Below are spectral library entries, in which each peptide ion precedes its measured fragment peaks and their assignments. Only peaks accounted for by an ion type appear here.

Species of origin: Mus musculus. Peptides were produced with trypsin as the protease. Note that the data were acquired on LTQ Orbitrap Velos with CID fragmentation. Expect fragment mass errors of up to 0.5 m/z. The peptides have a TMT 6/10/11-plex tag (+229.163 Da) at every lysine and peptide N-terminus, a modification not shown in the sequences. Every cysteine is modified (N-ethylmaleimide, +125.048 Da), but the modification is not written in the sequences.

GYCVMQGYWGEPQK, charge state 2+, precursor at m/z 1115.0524
601.3/100 y(3)
1036.3/47 b(6)
1628.6/44 b(11)
602.4/44 y(3)+i
1193.6/27 y(8)
787.4/26 y(5)
908.5/25 b(5)
1256.5/24 b(8)
1093.6/22 b(7)
973.6/22 y(6)
777.3/20 b(4)
788.5/17 y(5)+i
1453.7/17 y(10)+i
909.4/16 b(5)+i
1452.6/15 y(10)
1304.5/13 y(9)-NH3
1305.6/13 y(9)-NH3+i
1136.4/12 y(7)
1094.5/12 b(7)+i
1008.4/11 a(6)
376.3/10 y(1)
749.4/10 a(4)
Estimated confidence: confident

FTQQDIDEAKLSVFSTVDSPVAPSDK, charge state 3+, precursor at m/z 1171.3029
1242.2/100 b(18)^2
1029.5/40 y(8)
675.4/31 y(4)
1419.2/29 b(22)^2
1285.6/28 b(19)^2
1144.6/26 y(9)
1243.5/25 y(10)
1041.1/25 b(14)^2
1126.2/25 b(16)-H2O^2
942.5/24 y(7)
967.6/23 b(13)^2
1077.5/19 b(7)
1568.6/19 y(25)^2 or b(25)^2
1218.3/17 y(19)^2
1383.7/15 b(21)^2
1135.2/14 b(16)^2
849.4/13 b(5)
1084.8/13 b(15)^2
1030.6/12 y(8)+i
746.6/12 y(5)
1332.2/11 y(21)^2
1431.5/10 y(12)
1578.8/10 y(13)
1277.6/9 b(9)
376.3/9 y(1)
958.7/9 b(13)-H2O^2
1276.6/9 b(19)-H2O^2
818.2/8 b(10)^2
1175.6/8 b(17)-H2O^2
917.9/7 b(12)^2
1206.4/7 b(8)
1677.7/7 y(14)
676.5/7 y(4)+i
943.5/6 y(7)+i
1153.5/6 y(18)^2
1145.6/6 y(9)+i
1233.3/6 b(18)-H2O^2
Estimated confidence: confident

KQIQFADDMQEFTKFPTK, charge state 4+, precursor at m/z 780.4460
703.2/100 b(8)^2
849.2/69 b(15)^3 or y(10)-H2O^2
574.3/62 y(3)
645.4/60 b(7)^2
915.5/53 y(11)^2
858.1/50 y(10)^2
897.1/44 b(11)^2
478.8/39 b(4)^2
664.1/36 y(7)^2
1082.1/35 y(14)^2
832.5/29 b(10)^2
721.4/28 y(4)
728.5/27 y(8)^2
973.0/24 y(12)^2
587.4/23 b(1)
1008.8/23 y(13)^2
970.4/19 b(12)^2
376.2/19 y(1)
768.8/16 b(9)^2
414.8/16 b(3)^2
358.3/15 b(2)^2 or y(1)-H2O
575.3/13 y(3)+i
722.5/12 y(4)+i
588.3/11 b(1)+i
802.2/11 y(16)^3
Estimated confidence: confident

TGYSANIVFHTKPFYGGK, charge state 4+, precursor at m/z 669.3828
820.7/100 y(10)^2
593.5/96 b(12)^3
747.0/84 y(9)^2
897.5/52 y(6)
823.3/50 b(6)
628.1/43 y(7)^2
678.6/41 y(8)^2
653.4/40 y(4)
898.4/31 y(6)+i
870.2/30 y(11)^2
498.6/25 y(9)^3
660.6/22 b(10)^2
936.5/21 b(7)
824.5/18 b(6)+i
1035.6/15 b(8)
1182.6/13 b(9)
490.3/10 y(3)
782.4/10 y(5)-H2O or y(17)^3
937.5/10 b(7)+i
Estimated confidence: confident